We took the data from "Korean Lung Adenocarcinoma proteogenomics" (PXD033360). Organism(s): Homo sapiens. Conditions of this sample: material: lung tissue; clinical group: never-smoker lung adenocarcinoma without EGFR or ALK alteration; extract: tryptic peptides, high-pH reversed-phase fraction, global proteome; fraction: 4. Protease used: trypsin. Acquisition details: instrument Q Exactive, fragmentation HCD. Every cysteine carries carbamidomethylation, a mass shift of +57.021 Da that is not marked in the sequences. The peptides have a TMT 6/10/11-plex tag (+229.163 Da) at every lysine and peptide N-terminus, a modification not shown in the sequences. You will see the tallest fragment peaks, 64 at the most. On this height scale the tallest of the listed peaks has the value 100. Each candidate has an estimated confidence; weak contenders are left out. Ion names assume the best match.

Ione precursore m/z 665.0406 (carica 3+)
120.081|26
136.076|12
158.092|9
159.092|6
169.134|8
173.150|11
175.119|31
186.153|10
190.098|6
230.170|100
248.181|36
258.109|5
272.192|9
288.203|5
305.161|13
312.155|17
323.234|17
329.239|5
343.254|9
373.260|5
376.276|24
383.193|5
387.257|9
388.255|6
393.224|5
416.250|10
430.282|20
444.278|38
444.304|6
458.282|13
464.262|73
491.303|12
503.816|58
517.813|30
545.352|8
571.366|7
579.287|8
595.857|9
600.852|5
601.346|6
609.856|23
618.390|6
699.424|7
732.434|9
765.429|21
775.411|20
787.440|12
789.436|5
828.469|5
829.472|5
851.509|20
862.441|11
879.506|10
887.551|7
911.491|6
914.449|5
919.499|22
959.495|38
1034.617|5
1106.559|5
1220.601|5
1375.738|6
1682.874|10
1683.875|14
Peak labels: [(120.081, "imm. F"), (158.092, "y1-NH3"), (159.092, "imm. W"), (175.119, "y1"), (230.170, "whole tag"), (258.109, "internal DAA"), (305.161, "y2-NH3"), (312.155, "internal PVD"), (383.193, "internal PVDA"), (387.257, "b2^2+"), (388.255, "a1"), (393.224, "y3"), (416.250, "b1"), (444.278, "b3^2+"), (464.262, "y4"), (517.813, "b4^2+"), (579.287, "y5"), (600.852, "b6-H2O^2+"), (601.346, "b6-NH3^2+"), (609.856, "b6^2+"), (765.429, "b9^2+"), (775.411, "y7"), (789.436, "y12^2+"), (862.441, "y8"), (887.551, "b3"), (959.495, "y9"), (1034.617, "b4"), (1106.559, "y10"), (1220.601, "y11")]
Leading candidate: WKNFPSPVDAAFR
ID confidence: 0.99
Mods: only the fixed ones
Explained intensity: 56%
Cleavages seen: 10 of 12
Protein match: Hemopexin (HPX, P02790)
Residues: 90-102
Protein's organism: Homo sapiens
Precursor neutral mass: 1992.100 Da
Order taken from the database: P7-V8, A11-F12